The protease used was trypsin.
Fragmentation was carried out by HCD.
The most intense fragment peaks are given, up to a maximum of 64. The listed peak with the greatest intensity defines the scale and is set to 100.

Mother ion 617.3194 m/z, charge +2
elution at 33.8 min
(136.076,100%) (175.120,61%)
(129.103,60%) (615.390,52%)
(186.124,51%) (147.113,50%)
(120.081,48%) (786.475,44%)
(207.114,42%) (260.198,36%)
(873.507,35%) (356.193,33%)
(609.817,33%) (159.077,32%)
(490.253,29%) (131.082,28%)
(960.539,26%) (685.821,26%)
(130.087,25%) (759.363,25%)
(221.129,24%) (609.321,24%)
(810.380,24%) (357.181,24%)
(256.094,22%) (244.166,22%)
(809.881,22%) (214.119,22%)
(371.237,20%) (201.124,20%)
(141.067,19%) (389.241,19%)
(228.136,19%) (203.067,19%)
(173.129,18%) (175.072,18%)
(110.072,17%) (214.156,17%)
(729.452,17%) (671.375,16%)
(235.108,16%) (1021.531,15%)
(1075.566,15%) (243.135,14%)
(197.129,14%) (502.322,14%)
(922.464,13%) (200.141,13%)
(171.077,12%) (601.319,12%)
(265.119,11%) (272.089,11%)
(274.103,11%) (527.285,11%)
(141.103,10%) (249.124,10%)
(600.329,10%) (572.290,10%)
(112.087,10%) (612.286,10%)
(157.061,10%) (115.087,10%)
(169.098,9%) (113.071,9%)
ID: ASDSSGGGLIEIK
Est. probability: 0.99
Formula: C51H88N14O21
Error: -0.5 ppm
Bonds covered: 9 of 12
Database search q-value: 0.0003
Peak assignments:
mz,ion
129.103,y(1)-H2O
130.087,y(1)-NH3
131.082,a(2)
141.067,b(2)-H2O
147.113,y(1)
159.077,b(2)
228.136,internal-GGL
256.094,b(3)-H2O
260.198,y(2)
274.103,b(3)
389.241,y(3)
502.322,y(4)
729.452,y(7)
786.475,y(8)
873.507,y(9)
960.539,y(10)
1075.566,y(11)